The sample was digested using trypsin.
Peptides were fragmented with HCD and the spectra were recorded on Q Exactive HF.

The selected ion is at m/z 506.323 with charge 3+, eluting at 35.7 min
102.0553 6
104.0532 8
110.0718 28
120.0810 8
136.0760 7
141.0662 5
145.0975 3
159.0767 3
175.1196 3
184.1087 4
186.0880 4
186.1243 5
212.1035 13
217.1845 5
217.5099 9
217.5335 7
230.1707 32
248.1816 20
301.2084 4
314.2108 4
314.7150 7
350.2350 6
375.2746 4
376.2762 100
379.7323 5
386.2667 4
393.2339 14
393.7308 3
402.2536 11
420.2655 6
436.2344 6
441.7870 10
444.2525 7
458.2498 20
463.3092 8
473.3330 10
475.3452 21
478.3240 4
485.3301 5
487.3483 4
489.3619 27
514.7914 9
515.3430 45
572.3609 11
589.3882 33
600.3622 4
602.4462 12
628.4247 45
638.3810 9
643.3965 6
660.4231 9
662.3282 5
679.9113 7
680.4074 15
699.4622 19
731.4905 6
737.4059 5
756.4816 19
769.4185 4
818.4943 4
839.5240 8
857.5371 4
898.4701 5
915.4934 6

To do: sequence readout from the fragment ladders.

Given a precursor m/z of 506.323 and a charge of 3+, the neutral mass equals 1515.947 Da.

y fragments, read from the C-terminus, starting with one water and one proton (19.018):
y1 376.2762: +357.2584 = K(+229.16)
y2 475.3452: +99.0690 = V
y3 589.3882: +114.0430 = N
y4 660.4231: +71.0349 = A
y6 818.4943: +158.0712 = a gap, perhaps A + S, or G + T
Remaining mass between the last y ion and MH+: 698.46 = a gap, not read here

b series from the N-terminal end, starting value H+ (1.007):
b1 301.2084: +300.2011 = A with the terminal +229.16
b2 402.2536: +101.0452 = T
b3 515.3430: +113.0894 = L/I
b4 628.4247: +113.0817 = L/I
b5 699.4622: +71.0375 = A
b6 756.4816: +57.0194 = G
b7 857.5371: +101.0555 = T

Result: [+229.1629]-ATIIAGTANVK[+229.1629], 1515.939 Da (calculated). Note that the steps do not separate L from I.

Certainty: 0.99
Ion assignments: 141.0662: internal GT-H2O | 159.0767: internal GT | 186.0880: internal AN | 230.1707: intact tag | 301.2084: b1 | 376.2762: y1 | 402.2536: b2 | 475.3452: y2 | 487.3483: a3 | 515.3430: b3 | 572.3609: y3-NH3 | 589.3882: y3 | 600.3622: y10-NH3²⁺ | 628.4247: b4 | 643.3965: y4-NH3 | 660.4231: y4 | 699.4622: b5 | 756.4816: b6 | 818.4943: y6 | 839.5240: b7-H2O | 857.5371: b7